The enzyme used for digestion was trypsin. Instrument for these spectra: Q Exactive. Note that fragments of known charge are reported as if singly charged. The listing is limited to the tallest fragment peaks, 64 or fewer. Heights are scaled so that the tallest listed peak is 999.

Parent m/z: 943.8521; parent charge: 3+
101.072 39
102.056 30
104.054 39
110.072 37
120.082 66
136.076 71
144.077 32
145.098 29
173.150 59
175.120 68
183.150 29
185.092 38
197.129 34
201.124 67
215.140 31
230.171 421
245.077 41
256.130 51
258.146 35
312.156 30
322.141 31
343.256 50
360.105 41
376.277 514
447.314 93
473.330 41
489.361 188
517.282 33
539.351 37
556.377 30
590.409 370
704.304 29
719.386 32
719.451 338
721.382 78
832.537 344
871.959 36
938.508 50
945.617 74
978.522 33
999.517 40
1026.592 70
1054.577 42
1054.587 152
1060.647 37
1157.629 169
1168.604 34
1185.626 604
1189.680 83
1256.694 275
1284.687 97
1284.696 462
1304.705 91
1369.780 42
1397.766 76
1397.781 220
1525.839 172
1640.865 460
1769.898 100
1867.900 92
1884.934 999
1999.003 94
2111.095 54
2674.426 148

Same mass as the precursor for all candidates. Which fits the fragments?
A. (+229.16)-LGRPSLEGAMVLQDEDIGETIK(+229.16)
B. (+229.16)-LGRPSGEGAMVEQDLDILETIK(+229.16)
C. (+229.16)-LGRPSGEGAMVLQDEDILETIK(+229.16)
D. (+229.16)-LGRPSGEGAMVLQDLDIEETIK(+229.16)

C, i.e. (+229.16)-LGRPSGEGAMVLQDEDILETIK(+229.16). Ion matches (b and y): 7 for A, 16 for B, 21 for C and 15 for D.

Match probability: 0.99
Identified fragments: 101.072 is Imm-Q; 102.056 is Imm-E; 104.054 is Imm-M; 185.092 is internal-PS; 197.129 is internal-TI-H2O; 215.140 is internal-TI; 230.171 is whole tag; 245.077 is internal-DE; 343.256 is b1; 360.105 is internal-DED; 376.277 is y1; 489.361 is y2; 539.351 is b3-NH3; 556.377 is b3; 590.409 is y3; 719.451 is y4; 832.537 is y5; 945.617 is y6; 999.517 is b17^2+; 1026.592 is a9; 1054.587 is b9; 1060.647 is y7; 1157.629 is a10; 1168.604 is b10-NH3; 1185.626 is b10; 1189.680 is y8; 1256.694 is a11; 1284.696 is b11; 1304.705 is y9; 1369.780 is a12; 1397.781 is b12; 1525.839 is b13; 1640.865 is b14; 1769.898 is b15; 1867.900 is b16-NH3; 1884.934 is b16; 2111.095 is b18